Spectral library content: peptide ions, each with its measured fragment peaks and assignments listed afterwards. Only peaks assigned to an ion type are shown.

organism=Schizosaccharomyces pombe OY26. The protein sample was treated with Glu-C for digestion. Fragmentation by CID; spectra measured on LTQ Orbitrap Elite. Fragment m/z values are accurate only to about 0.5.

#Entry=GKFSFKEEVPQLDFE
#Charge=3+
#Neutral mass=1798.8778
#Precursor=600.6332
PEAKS
peak_mz=295.1 | intensity=10 | annotation=y2
peak_mz=410.2 | intensity=3 | annotation=y3
peak_mz=505.2 | intensity=2 | annotation=y4-H2O
peak_mz=523.2 | intensity=4 | annotation=y4
peak_mz=527.0 | intensity=43 | annotation=b9++
peak_mz=639.6 | intensity=23 | annotation=b11++
peak_mz=696.2 | intensity=33 | annotation=b12++
peak_mz=730.3 | intensity=5 | annotation=y6-H2O
peak_mz=748.4 | intensity=20 | annotation=y6
peak_mz=749.5 | intensity=5 | annotation=y6 isotope
peak_mz=753.8 | intensity=100 | annotation=b13++
peak_mz=827.3 | intensity=74 | annotation=b14++
$$$$
Confidence: near certain, 99%

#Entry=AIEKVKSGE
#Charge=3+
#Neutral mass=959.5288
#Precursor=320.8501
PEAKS
peak_mz=157.1 | intensity=23 | annotation=a2
peak_mz=185.1 | intensity=9 | annotation=b2
peak_mz=379.8 | intensity=100 | annotation=y7-H2O++
peak_mz=388.8 | intensity=60 | annotation=y7++
peak_mz=420.2 | intensity=3 | annotation=y4
peak_mz=436.4 | intensity=9 | annotation=y8-H2O++
peak_mz=445.4 | intensity=28 | annotation=y8++
peak_mz=519.3 | intensity=3 | annotation=y5
$$$$
Confidence: near certain, 99%

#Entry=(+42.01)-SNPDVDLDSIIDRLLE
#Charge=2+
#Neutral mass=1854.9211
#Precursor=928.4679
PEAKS
peak_mz=555.4 | intensity=13 | annotation=b5
peak_mz=645.7 | intensity=8 | annotation=y5
peak_mz=742.0 | intensity=98 | annotation=b13++
peak_mz=758.4 | intensity=10 | annotation=y6
peak_mz=783.3 | intensity=6 | annotation=b7
peak_mz=798.3 | intensity=100 | annotation=b14++ or y14-H2O++
peak_mz=807.1 | intensity=6 | annotation=y14++
peak_mz=855.0 | intensity=71 | annotation=b15++ or y15-H2O++
peak_mz=864.1 | intensity=21 | annotation=y15++
peak_mz=1080.5 | intensity=10 | annotation=b10-H2O
peak_mz=1186.7 | intensity=8 | annotation=y10
peak_mz=1211.5 | intensity=8 | annotation=b11
peak_mz=1482.8 | intensity=33 | annotation=b13
peak_mz=1596.0 | intensity=81 | annotation=b14
$$$$
Confidence: near certain, 98%

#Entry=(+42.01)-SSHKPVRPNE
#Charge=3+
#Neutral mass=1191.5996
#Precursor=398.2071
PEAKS
peak_mz=130.1 | intensity=12 | annotation=b1
peak_mz=148.0 | intensity=19 | annotation=y1
peak_mz=307.9 | intensity=9 | annotation=y5++
peak_mz=326.1 | intensity=23 | annotation=a3
peak_mz=336.2 | intensity=11 | annotation=b3-H2O
peak_mz=355.4 | intensity=65 | annotation=y9+++
peak_mz=356.5 | intensity=67 | annotation=y6++
peak_mz=359.1 | intensity=15 | annotation=y3
peak_mz=420.3 | intensity=14 | annotation=y7++
peak_mz=482.3 | intensity=22 | annotation=b4
peak_mz=488.9 | intensity=24 | annotation=y8++
peak_mz=523.7 | intensity=100 | annotation=b9++
peak_mz=532.3 | intensity=63 | annotation=y9++
peak_mz=711.4 | intensity=31 | annotation=y6
peak_mz=712.4 | intensity=9 | annotation=y6 isotope
$$$$
Confidence: near certain, 99%